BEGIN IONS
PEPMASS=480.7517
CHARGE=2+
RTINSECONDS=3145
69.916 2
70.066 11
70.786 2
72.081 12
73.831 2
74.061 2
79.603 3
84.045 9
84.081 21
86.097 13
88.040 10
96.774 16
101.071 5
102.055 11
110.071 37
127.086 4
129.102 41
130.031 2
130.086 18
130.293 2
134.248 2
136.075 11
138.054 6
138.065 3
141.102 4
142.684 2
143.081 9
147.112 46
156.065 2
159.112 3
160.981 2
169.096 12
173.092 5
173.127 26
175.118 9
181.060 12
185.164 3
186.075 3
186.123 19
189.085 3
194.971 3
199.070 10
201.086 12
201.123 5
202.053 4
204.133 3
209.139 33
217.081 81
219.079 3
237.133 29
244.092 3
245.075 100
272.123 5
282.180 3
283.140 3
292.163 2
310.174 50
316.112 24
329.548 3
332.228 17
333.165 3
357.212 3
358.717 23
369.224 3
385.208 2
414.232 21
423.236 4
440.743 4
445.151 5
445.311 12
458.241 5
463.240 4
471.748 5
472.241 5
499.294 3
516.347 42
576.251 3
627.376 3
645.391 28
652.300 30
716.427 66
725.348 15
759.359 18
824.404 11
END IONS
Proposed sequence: DEAEALK(cam)K (confidence 75%)
Precursor neutral mass: 959.489 Da
Explained peaks: imm. E-H2O 84.045; imm. K-NH3 84.081; imm. L/I 86.097; a1 88.040; imm. E 102.055; y1-H2O 129.102; y1-NH3 130.086; y1 147.112; int EA-CO 173.092; int EA 201.086; a2 217.081; b2 245.075; int AEA 272.123; b3 316.112; y2 332.228; y6^2 358.717; int AEAL 385.208; y7-H2O^2 414.232; y7^2 423.236; b4 445.151; y3 445.311; precursor-H2O^2 471.748; precursor-NH3^2 472.241; y4 516.347; y5-H2O 627.376; y5 645.391; y6 716.427

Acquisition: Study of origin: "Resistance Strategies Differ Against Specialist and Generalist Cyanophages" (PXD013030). Recorded for this sample: organism: Synechococcus; treatment: cyanophage infection. The enzyme used for digestion was trypsin. Acquisition details: instrument Q Exactive, fragmentation HCD.